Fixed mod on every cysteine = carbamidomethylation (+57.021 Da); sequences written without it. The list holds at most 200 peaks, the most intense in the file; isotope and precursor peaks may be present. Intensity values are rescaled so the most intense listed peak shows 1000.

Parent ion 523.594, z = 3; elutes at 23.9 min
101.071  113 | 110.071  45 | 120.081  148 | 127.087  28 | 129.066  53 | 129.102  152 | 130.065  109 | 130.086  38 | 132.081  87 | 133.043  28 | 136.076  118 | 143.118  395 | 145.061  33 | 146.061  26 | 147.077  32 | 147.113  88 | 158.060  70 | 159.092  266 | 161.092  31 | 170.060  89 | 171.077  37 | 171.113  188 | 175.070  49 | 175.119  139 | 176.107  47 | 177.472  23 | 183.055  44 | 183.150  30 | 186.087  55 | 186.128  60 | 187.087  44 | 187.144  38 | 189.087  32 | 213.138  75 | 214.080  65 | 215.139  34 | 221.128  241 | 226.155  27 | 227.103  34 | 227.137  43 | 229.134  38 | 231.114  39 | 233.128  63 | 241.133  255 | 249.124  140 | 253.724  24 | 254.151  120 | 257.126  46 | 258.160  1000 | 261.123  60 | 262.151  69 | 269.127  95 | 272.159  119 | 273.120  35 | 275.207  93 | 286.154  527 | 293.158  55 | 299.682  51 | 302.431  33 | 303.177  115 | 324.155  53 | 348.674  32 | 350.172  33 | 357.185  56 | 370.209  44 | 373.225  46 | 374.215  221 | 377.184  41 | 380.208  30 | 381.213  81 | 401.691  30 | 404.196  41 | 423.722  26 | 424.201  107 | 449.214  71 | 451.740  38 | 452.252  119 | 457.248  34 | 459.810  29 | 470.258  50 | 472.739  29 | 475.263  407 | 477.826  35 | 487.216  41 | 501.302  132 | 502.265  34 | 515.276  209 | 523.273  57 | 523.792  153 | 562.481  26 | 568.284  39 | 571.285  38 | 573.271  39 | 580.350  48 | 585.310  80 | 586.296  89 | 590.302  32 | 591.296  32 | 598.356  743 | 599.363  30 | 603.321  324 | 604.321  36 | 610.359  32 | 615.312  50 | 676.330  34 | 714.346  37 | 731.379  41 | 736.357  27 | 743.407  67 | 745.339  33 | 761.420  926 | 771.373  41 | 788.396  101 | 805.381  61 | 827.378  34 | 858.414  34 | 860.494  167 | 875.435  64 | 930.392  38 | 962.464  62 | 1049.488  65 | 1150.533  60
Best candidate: GLTFTSSSGQQTAQR - 0.99
Mods: none
Calculated mass: 1567.7590 Da
Protein match: Complement C3 (C3, P01024)
Protein positions: 643-657
Protein's organism: Homo sapiens
Observed mass: 1567.760 Da
Peaks accounted for: 286.154: y2-17 | 475.263: y4 | 143.118: a2 | 603.321: y5 | 374.215: y3 | 171.113: b2 | 120.081: immonium F | 175.119: y1 | 254.151: b3-18 | 272.159: b3 | 303.177: y2 | 101.071: immonium Q | 788.396: y7 | 586.296: y5-17 | 585.310: y5-18 | 1049.488: y10 | 875.435: y8 | 962.464: y9 | 1150.533: y11 | 357.185: y3-17 | 293.158: y5-18(2+) | 731.379: y6 | 771.373: y7-17 | 714.346: y6-17 | 604.321: y5+i | 273.120: internal-SGQ | 457.248: y4-18 | 676.330: b7-18 | 858.414: y8-17 | 502.265: b5-18 | 350.172: internal-TFT

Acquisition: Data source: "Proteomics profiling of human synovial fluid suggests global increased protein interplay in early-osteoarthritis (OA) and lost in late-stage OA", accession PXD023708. Origin (species): Homo sapiens. Cleaved with trypsin. Mass spectrometer Q Exactive HF-X, fragmentation HCD.